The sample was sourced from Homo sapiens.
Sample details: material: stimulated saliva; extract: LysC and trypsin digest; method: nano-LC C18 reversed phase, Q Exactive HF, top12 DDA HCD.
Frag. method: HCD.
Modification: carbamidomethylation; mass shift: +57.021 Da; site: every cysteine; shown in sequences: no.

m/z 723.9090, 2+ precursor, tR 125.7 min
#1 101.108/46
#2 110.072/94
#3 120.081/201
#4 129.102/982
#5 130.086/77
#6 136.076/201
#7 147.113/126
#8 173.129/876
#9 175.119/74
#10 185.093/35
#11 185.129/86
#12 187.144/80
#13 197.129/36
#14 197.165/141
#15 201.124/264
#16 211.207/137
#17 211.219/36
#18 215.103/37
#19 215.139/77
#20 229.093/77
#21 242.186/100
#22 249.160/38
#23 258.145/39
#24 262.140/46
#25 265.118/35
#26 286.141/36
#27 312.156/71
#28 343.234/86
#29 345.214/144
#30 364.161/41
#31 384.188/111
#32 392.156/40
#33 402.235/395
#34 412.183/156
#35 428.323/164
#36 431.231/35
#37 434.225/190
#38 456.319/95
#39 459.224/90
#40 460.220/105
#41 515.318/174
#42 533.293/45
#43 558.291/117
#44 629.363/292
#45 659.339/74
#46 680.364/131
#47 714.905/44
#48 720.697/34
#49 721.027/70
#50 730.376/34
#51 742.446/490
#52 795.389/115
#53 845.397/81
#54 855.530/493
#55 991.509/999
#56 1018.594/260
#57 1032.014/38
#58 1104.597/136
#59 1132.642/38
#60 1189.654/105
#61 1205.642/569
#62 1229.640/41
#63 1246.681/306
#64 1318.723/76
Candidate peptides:
- KITLPVDFVTADK: 0.90
Matched intensity: 44%; From protein: Phosphoglycerate kinase 1 (PGK1, P00558); Residues: 279-291; Protein's organism: Homo sapiens; Order taken from the database: P5-V6, T10-A11
Interpreted peaks:
991.509 → y9
129.102 → y1-H2O
1205.642 → y11
120.081 → imm. F
434.225 → y4
428.323 → a4
1104.597 → y10
680.364 → y6
147.113 → y1
558.291 → internal PVDFV
795.389 → y7
242.186 → b2
456.319 → b4
459.224 → internal PVDF
343.234 → b3
130.086 → y1-NH3
1318.723 → y12
659.339 → internal PVDFVT
312.156 → internal PVD
262.140 → y2
101.108 → a1
533.293 → y5
714.905 → parent-H2O++